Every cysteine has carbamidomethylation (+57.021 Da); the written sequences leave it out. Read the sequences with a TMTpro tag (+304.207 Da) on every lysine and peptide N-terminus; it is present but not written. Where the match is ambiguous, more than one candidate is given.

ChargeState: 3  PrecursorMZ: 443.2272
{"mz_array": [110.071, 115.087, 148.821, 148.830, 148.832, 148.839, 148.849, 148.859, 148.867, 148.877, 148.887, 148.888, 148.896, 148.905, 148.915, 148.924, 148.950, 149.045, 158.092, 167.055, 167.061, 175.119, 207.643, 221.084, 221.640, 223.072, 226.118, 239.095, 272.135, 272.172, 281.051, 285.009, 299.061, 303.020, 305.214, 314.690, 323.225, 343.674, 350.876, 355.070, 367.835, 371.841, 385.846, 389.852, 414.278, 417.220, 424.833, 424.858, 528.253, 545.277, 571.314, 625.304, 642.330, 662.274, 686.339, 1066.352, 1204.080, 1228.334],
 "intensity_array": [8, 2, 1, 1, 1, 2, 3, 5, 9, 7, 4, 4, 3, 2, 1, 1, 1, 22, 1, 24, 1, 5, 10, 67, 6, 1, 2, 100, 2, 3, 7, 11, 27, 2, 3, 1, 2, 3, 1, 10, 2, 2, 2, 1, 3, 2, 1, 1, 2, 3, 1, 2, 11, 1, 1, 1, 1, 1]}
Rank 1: HEDPQQNR - highly likely, 90%
Molecular formula: C48[13C]7H87N17[15N]2O19
Share of listed intensity explained: 13%
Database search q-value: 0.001
Protein match: Calpain-5 (Capn5, O08688)
Observed mass: 1326.660 Da
Fragment assignments: 175.119 -> y1+, 417.220 -> y3+, 545.277 -> y4+, 642.330 -> y5+, 221.640 -> b1++, 571.314 -> b2+, 686.339 -> b3+, 343.674 -> b3++, 158.092 -> y1-NH3+, 272.135 -> y2-NH3+, 528.253 -> y4-NH3+, 625.304 -> y5-NH3+, 414.278 -> a1+, 110.071 -> immonium H, 305.214 -> tag ion

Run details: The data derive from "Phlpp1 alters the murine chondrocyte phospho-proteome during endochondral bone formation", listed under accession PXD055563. Material from Mus musculus was analysed. Protease for the digest: trypsin. Mass spectrometer used: Orbitrap Fusion Lumos.